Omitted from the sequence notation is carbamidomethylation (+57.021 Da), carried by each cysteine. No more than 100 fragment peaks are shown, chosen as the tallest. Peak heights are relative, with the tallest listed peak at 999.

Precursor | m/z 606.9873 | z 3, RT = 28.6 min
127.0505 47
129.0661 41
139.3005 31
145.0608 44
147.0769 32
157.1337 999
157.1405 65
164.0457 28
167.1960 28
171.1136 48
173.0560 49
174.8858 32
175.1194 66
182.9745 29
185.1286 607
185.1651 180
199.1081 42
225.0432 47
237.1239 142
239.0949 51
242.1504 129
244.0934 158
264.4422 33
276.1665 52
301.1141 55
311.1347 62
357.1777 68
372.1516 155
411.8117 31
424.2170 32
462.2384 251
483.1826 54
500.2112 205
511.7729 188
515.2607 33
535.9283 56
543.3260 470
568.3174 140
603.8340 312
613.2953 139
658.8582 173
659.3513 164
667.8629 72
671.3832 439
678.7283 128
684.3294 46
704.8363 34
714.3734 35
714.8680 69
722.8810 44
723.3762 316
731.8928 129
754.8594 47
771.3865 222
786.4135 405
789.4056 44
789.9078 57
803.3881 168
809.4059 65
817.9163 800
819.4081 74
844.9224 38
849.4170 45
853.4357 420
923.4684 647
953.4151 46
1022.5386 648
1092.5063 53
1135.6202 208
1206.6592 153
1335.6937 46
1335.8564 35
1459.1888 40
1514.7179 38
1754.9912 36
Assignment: LAGN(+0.98)QQAIVHDQPGITR (confident)
Mods: deamidation on N4
Elemental formula: C77H127N25O26
Precursor mass error: +0.9 ppm
Explained intensity: 79%
Bond coverage: 14 of 16
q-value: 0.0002
Protein match: GTPase Der (der, P74120)
Location: 23-39
Protein's organism: Synechocystis sp.
Observed mass: 1817.940 Da
Assigned peaks: 129.0661 int(AG); 145.0608 int(GN(+0.98)-CO); 157.1337 a2; 171.1136 int(GI); 173.0560 int(GN(+0.98)); 175.1194 y1; 185.1286 b2; 242.1504 b3; 244.0934 int(N(+0.98)Q); 276.1665 y2; 301.1141 int(GN(+0.98)Q); 357.1777 b4; 372.1516 int(N(+0.98)QQ); 462.2384 y8++; 511.7729 y9++; 543.3260 y5; 568.3174 y10++; 603.8340 y11++; 613.2953 b6; 658.8582 y12-H2O++; 659.3513 y12-NH3++; 667.8629 y12++; 671.3832 y6; 684.3294 b7; 722.8810 y13-H2O++; 723.3762 y13-NH3++; 731.8928 y13++; 786.4135 y7; 789.4056 y14++; 789.9078 y14++ iso1; 809.4059 y15-NH3++; 817.9163 y15++; 844.9224 y16-NH3++; 853.4357 y16++; 923.4684 y8; 1022.5386 y9; 1135.6202 y10; 1206.6592 y11

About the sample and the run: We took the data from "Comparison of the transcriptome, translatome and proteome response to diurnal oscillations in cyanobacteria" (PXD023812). The biological source of the sample is Synechocystis sp. PCC 6803 substr. GT-I. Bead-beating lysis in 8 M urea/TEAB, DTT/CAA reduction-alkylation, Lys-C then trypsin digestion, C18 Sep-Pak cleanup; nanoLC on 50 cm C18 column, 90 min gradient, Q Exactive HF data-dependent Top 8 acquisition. Sample conditions: strain: PCC 6803 substrain GT-I; material: cells; medium: BG-11; setting: turbidostat photobioreactor, artificial day-night light regime, 7% CO2. Proteolysis: trypsin. Fragmentation: HCD; instrument: Q Exactive HF.